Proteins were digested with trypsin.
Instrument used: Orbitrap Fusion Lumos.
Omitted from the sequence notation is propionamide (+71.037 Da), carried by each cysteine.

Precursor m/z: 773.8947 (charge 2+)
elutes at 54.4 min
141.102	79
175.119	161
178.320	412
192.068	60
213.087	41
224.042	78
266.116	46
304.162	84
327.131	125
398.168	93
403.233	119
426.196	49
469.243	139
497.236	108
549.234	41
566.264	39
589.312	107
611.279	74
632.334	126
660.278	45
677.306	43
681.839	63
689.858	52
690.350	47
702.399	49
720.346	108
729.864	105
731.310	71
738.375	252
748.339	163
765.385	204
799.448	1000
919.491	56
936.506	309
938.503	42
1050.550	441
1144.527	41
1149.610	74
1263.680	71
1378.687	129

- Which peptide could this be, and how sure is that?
  APDNVNHPLWVER (0.99)

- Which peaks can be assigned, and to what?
  a2	141.102
y1	175.119
internal-PD	213.087
b3-H2O	266.116
y2	304.162
internal-PDN	327.131
b4	398.168
y3	403.233
internal-PDNV	426.196
a5	469.243
b5	497.236
y4	589.312
b6	611.279
y10++	632.334
internal-PDNVNH	677.306
y5	702.399
a7	720.346
y12-NH3++	729.864
b7-NH3	731.310
y12++	738.375
b7	748.339
precursor-NH3++	765.385
y6	799.448
y7	936.506
y8	1050.550
y9	1149.610
y11	1378.687

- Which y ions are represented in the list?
  y1, y2, y3, y4, y5, y6, y7, y8, y9, y10, y11 and y12.